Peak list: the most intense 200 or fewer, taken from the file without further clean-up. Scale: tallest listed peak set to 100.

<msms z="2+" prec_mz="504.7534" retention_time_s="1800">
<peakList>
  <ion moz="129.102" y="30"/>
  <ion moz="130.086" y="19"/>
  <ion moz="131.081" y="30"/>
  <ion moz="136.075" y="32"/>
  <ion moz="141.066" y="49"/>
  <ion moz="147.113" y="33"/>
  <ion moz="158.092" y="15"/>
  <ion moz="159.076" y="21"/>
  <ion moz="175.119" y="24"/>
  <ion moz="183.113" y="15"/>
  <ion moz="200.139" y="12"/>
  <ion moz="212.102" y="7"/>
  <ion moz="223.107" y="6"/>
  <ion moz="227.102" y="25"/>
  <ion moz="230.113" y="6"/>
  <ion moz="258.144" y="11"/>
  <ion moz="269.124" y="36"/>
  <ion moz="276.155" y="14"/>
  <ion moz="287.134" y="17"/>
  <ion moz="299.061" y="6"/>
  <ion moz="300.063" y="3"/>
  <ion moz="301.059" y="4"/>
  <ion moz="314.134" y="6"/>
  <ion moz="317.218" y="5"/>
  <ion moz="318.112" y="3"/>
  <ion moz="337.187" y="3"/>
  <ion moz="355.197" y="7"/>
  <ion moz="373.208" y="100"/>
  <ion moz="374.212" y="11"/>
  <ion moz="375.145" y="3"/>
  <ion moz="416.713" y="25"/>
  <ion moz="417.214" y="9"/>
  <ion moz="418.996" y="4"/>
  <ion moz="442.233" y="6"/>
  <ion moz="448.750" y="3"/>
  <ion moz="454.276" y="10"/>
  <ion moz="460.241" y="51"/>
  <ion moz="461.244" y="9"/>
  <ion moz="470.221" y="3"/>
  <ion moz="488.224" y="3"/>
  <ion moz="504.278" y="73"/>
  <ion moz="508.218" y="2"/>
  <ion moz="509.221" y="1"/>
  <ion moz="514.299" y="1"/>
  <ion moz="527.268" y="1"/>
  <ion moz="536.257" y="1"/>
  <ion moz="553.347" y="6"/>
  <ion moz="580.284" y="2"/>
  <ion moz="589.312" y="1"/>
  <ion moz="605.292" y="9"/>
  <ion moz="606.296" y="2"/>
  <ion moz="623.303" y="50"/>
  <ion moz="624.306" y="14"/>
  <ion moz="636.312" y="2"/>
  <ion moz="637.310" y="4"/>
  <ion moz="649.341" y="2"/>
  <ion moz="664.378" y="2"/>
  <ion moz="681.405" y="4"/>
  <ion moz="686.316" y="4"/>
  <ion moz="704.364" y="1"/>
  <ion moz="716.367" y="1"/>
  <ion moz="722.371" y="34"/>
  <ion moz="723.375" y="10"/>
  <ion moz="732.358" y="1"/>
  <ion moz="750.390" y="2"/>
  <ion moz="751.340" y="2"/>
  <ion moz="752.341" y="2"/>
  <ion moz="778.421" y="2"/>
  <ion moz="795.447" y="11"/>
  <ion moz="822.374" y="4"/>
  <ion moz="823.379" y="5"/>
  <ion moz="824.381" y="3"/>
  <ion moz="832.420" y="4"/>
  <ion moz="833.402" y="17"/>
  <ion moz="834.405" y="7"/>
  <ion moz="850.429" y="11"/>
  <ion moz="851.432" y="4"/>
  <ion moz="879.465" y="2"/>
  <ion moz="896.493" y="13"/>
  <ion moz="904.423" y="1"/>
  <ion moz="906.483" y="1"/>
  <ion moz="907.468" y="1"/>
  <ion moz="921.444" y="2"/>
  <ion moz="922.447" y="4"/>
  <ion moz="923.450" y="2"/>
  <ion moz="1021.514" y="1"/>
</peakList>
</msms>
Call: GTQVYSPEK (prob. 0.99)
PTMs: none; Precursor mass error: -0.1 ppm; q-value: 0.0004; Precursor neutral mass: 1007.492 Da; Order taken from the database: G1-T2
Marked peaks: 129.10 -> y1-H2O | 130.09 -> y1-NH3 | 131.08 -> a2 | 136.08 -> imm Y | 141.07 -> b2-H2O | 147.11 -> y1 | 159.08 -> b2 | 212.10 -> int. TQ-H2O | 227.10 -> int. PE | 230.11 -> int. TQ | 258.14 -> y2-H2O | 269.12 -> b3-H2O | 276.16 -> y2 | 287.13 -> b3 | 314.13 -> int. SPE | 355.20 -> y3-H2O | 373.21 -> y3 | 374.21 -> y3 M+1 | 416.71 -> y7-H2O(2+) | 417.21 -> y7-H2O(2+) M+1 | 442.23 -> y4-H2O | 460.24 -> y4 | 461.24 -> y4 M+1 | 605.29 -> y5-H2O | 606.30 -> y5-H2O M+1 | 623.30 -> y5 | 624.31 -> y5 M+1 | 704.36 -> y6-H2O | 722.37 -> y6 | 723.38 -> y6 M+1 | 832.42 -> y7-H2O | 833.40 -> y7-NH3 | 834.41 -> y7-NH3 M+1 | 850.43 -> y7 | 851.43 -> y7 M+1
Probable co-eluting peptide: ITNQVHGLK/2 at m/z 505.29, with 317.22 -> y3 | 454.28 -> y4 | 553.35 -> y5 | 681.41 -> y6 | 750.39 -> b7 | 795.45 -> y7 | 896.49 -> y8

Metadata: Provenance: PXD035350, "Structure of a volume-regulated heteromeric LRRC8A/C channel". Organisms in this study: Homo sapiens and Mus musculus. The proteins underwent trypsin digestion. Recorded on Orbitrap Exploris 480.